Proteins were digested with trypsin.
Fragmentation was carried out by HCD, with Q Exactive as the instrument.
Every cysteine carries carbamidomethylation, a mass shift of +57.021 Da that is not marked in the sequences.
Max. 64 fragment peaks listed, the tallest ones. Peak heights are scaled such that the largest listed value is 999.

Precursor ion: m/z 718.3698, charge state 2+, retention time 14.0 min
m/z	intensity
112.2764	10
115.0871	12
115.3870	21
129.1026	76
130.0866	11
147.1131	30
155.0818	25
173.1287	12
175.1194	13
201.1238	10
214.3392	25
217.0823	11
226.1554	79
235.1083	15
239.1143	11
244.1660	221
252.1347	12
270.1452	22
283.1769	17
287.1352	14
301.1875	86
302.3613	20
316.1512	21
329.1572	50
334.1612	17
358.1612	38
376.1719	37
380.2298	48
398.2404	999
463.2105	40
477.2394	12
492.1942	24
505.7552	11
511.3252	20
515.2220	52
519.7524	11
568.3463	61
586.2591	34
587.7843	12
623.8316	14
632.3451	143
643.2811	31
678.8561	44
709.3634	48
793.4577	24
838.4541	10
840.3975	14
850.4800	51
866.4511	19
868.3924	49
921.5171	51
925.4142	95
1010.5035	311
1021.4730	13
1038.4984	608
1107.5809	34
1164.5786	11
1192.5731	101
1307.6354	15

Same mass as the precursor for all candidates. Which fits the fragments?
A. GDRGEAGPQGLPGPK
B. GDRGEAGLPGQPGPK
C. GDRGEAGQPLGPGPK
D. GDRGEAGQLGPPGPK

Answer A: GDRGEAGPQGLPGPK. The counts of b and y ions that match are 21 for A, 16 for B, 18 for C and 16 for D.

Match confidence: high, 99%
Peak assignments:
  129.1026 y1-H2O+
  130.0866 y1-NH3+
  147.1131 y1+
  155.0818 int GP
  226.1554 y2-H2O+
  244.1660 y2+
  252.1347 int PGP
  283.1769 y3-H2O+
  301.1875 y3+
  329.1572 b3+
  380.2298 y4-H2O+
  398.2404 y4+
  463.2105 b10++
  511.3252 y5+
  515.2220 b5+
  519.7524 b11++
  568.3463 y6+
  586.2591 b6+
  587.7843 b13-H2O++
  623.8316 y13-NH3++
  632.3451 y13++
  643.2811 b7+
  709.3634 precursor-H2O++
  793.4577 y8+
  840.3975 a9+
  850.4800 y9+
  868.3924 b9+
  921.5171 y10+
  925.4142 b10+
  1010.5035 a11+
  1021.4730 b11-NH3+
  1038.4984 b11+
  1107.5809 y12+
  1164.5786 a13+
  1192.5731 b13+